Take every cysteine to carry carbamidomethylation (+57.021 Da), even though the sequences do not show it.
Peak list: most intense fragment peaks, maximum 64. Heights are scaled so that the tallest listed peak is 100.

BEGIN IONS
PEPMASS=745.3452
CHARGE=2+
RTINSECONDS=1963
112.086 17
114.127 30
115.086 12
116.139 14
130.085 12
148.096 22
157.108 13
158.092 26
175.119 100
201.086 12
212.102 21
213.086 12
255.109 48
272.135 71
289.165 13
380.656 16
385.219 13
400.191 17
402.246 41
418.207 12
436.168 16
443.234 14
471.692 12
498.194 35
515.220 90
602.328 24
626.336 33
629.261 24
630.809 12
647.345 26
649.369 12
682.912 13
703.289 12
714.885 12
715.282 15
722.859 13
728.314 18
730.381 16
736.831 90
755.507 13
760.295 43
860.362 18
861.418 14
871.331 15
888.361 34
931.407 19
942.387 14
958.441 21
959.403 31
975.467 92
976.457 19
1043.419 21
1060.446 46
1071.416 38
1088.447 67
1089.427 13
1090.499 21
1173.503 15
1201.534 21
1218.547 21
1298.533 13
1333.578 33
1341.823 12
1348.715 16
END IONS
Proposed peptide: RDQDNMQAELNR, high, 99%
Formula: C57H96N22O23S
Calculated mass: 1488.6739 Da
Mass error: +1.3 ppm
Matched intensity: 75%
Cleavages seen: 11 of 11
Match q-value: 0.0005
From protein: Kinesin-1 heavy chain (Kif5b, Q61768)
Residues: 465-476
Order not shown by the fragments: none
Peak assignments: 112.086 (imm. R-NH3), 157.108 (y1-H2O), 158.092 (y1-NH3), 175.119 (y1), 201.086 (int. AE), 255.109 (b2-NH3), 272.135 (b2), 289.165 (y2), 380.656 (b6++), 385.219 (y3-NH3), 400.191 (b3), 402.246 (y3), 436.168 (b7-NH3++), 471.692 (b8-NH3++), 498.194 (b4-NH3), 515.220 (b4), 602.328 (y5), 629.261 (b5), 730.381 (y6), 736.831 (precursor-NH3++), 760.295 (b6), 860.362 (a7), 861.418 (y7), 871.331 (b7-NH3), 888.361 (b7), 931.407 (a8), 942.387 (b8-NH3), 958.441 (y8-NH3), 959.403 (b8), 975.467 (y8), 1060.446 (a9), 1071.416 (b9-NH3), 1088.447 (b9), 1090.499 (y9), 1201.534 (b10), 1218.547 (y10), 1298.533 (b11-NH3), 1333.578 (y11)

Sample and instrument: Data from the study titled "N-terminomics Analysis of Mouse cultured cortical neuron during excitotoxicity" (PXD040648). The sample material stems from Mus musculus. Sample details: strain: C57BL/6; material: primary cortical neurons (embryonic, 7 days in vitro); medium: neurobasal medium with B27; extract: N-terminal peptide enrichment (TAILS); fraction: fraction 2. Proteolysis was carried out with trypsin. Spectra were recorded on LTQ Orbitrap using HCD fragmentation.